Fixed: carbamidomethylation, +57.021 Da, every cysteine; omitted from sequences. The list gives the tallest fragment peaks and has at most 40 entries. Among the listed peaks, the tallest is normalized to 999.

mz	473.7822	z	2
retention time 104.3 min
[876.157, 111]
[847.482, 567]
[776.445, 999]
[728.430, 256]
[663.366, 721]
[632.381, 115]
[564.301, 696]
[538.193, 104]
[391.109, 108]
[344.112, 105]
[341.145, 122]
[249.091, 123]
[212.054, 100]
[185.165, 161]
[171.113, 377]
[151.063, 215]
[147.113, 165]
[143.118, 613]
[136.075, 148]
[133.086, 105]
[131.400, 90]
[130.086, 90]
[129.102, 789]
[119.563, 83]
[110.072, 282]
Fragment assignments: 147.11: y1, 564.30: y5, 663.37: y6, 776.45: y7, 847.48: y8, 171.11: b2, 129.10: y1-H2O, 130.09: y1-NH3, 143.12: a2
Peptide matches:
1. VALVSQTTK (0.99)
Molecular formula: C41H75N11O14 | Calculated mass: 945.5495 Da | Precursor error: +0.4 ppm | Matched intensity: 69% | Source protein: 4-hydroxy-3-methylbut-2-enyl diphosphate reductase (ispH, P65185) | Location: 152-160 | Measured neutral mass: 945.550 Da | Order not shown by the fragments: S5-T8

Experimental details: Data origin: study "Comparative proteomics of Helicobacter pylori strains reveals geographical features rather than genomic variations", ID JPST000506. Experimental condition: organism: Helicobacter pylori. Enzymatic digestion was performed using trypsin.